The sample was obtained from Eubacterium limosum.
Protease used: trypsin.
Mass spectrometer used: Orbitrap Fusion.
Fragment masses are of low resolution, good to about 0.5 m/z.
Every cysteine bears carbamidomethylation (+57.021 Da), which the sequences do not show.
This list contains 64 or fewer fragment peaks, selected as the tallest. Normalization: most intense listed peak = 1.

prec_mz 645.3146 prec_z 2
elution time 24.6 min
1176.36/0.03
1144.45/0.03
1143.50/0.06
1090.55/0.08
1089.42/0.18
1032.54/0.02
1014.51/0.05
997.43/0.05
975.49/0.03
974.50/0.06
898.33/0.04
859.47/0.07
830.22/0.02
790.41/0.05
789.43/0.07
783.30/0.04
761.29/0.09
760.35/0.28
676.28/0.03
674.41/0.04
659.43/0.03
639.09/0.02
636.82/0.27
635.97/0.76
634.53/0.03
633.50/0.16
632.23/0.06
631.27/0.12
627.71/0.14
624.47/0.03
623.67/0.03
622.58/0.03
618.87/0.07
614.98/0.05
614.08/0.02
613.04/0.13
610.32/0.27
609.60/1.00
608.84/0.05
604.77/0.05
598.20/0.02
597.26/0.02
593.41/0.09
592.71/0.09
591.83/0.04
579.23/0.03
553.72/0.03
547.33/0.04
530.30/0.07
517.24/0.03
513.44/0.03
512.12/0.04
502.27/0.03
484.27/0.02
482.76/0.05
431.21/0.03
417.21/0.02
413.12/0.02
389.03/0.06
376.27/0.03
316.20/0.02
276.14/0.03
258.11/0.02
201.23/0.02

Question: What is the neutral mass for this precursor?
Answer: Mass (neutral) 1288.615 Da, computed as (m/z − 1.00728) × 2.

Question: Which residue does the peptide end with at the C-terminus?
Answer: Residue: lysine (K).

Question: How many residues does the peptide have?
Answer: Length: 11 residues.

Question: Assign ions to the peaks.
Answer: 276.14 (y(2)); 517.24 (y(4)); 631.27 (y(5)); 760.35 (y(6)); 859.47 (y(7)); 974.50 (y(8)); 1089.42 (y(9)); 201.23 (b(2)); 431.21 (b(4)); 530.30 (b(5)); 1014.51 (b(9)); 1143.50 (b(10)); 258.11 (y(2)-H2O); 413.12 (b(4)-H2O); 512.12 (b(5)-H2O); 997.43 (b(9)-NH3); 502.27 (a(5)); 635.97 (parent-H2O²⁺); 632.23 (y(5) M+1); 761.29 (y(6) M+1); 975.49 (y(8) M+1); 1090.55 (y(9) M+1); 1144.45 (b(10) M+1)

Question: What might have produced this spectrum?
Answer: LSDDVENQIEK 0.99

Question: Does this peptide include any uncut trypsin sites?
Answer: Count: 0.